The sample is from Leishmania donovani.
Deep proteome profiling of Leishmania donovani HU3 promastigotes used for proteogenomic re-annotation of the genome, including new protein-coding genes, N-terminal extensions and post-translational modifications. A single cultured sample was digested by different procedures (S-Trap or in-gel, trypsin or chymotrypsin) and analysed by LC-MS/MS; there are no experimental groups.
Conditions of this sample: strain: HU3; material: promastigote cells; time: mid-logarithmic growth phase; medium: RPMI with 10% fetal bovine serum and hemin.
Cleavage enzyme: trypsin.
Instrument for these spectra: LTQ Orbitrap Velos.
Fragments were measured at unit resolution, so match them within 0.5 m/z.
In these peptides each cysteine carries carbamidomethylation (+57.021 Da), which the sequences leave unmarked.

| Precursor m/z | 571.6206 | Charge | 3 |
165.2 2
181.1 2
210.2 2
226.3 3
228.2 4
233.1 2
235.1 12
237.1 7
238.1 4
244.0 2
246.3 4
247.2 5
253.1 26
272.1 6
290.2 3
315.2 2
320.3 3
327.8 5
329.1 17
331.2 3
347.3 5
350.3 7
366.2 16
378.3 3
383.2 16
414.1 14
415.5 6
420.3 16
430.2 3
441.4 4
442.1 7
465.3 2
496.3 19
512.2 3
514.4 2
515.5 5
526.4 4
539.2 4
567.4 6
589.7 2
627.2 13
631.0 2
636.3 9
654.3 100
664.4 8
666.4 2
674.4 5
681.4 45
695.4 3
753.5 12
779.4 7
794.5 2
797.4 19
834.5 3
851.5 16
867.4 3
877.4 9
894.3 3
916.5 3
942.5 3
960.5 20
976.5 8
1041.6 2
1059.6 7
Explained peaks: 420.3 -> y4; 654.3 -> y6 +PH; 753.5 -> y7 +V; 916.5 -> y8 +Y; 631.0 -> y12++; 674.4 -> y13++ +S; 253.1 -> b2 +DH; 366.2 -> b3 +I; 797.4 -> b8; 960.5 -> b9 +Y; 1059.6 -> b10 +V; 636.3 -> y6-H2O; 235.1 -> b2-H2O; 779.4 -> b8-H2O; 942.5 -> b9-H2O
Suggested sequence: DHISTTAAYVPHTSGR, very strong, 99%
Modifications: none | Calculated mass: 1711.8278 Da | Mass error: +7.1 ppm | Bond coverage: 7 of 15 | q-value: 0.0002 | Neutral mass: 1711.840 Da | Residues whose order the peaks leave open: D1-H2, T5-A8, P11-H12, T13-R16